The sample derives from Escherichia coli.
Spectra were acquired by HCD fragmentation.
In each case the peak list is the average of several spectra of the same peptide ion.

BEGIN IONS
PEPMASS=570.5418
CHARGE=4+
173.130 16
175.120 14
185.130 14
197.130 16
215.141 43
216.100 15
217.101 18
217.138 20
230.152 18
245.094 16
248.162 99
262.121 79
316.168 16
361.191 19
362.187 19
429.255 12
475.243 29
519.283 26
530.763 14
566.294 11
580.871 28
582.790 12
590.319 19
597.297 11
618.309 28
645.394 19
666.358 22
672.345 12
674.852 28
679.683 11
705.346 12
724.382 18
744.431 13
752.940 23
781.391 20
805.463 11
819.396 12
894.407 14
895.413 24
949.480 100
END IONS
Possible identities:
  EIHFRPELFKYNDAGVDTK (confidence 90%)
Formula: C104H155N27O31
Explained intensity: 28%
Bond coverage: 6 of 18
Protein's organism: Escherichia coli
Assignments: y2 = 248.162, a2 = 215.141, y5 = 519.283, b3-H2O = 362.187, y6 = 590.319, y2-H2O = 230.152, y8 = 819.396, y7 = 705.346, precursor-NH3++++ = 566.294, y17+++ = 679.683